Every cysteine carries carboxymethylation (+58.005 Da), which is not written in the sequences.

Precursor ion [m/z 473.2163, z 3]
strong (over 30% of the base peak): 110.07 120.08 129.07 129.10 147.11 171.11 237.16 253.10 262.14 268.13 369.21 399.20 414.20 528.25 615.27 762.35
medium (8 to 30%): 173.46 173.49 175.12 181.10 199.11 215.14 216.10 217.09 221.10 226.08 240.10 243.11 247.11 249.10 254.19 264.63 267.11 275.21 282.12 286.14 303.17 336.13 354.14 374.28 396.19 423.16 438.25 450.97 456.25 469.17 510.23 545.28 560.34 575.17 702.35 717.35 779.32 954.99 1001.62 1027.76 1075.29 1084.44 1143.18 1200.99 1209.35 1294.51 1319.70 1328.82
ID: PTSQNQFSEHDK (almost certain, 99%)
Elemental formula: C59H88N18O23
Precursor error: +0.1 ppm
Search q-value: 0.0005
Annotation: 147.11 is y1 | 262.14 is y2 | 399.20 is y3 | 264.63 is y4(2+) | 615.27 is y5 | 762.35 is y6 | 199.11 is b2 | 286.14 is b3 | 414.20 is b4 | 528.25 is b5 | 129.10 is y1-18 | 181.10 is b2-18 | 268.13 is b3-18 | 396.19 is b4-18 | 510.23 is b5-18 | 171.11 is a2 | 336.13 is int. SEH-18 | 354.14 is int. SEH | 469.17 is int. SEHD | 110.07 is imm. H | 120.08 is imm. F

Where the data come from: Sample species: Homo sapiens. Sample details: material: immortalized podocytes, streptavidin pulldown; treatment: BioID bait Cdc42; genotype: nucleotide-free mutant. Digestion enzyme: trypsin. The measurements were made on Orbitrap Fusion.